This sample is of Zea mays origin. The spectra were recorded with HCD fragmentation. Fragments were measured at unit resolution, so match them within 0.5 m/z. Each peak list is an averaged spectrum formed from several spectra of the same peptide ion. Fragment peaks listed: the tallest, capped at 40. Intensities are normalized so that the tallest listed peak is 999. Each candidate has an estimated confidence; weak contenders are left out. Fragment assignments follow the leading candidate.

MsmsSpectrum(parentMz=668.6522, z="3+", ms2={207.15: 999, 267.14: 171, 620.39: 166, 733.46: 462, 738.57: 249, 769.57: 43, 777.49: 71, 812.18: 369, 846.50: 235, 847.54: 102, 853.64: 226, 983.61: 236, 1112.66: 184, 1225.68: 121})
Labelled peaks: 620.39 is y5; 733.46 is y6 +L; 846.50 is y7 +I; 983.61 is y8 +H; 1112.66 is y9 +E; 1225.68 is y10 +L; 738.57 is y12^2 +SY; 812.18 is y13^2 +F; 207.15 is a2; 847.54 is y7 M+1
Top candidate: SFM[Oxidation]FSYLEHILETQDK - 0.99
PTMs: oxidation on M3
Intensity explained: 86%
Residues the ladder does not order: S1-M3, S5-Y6, E12-K16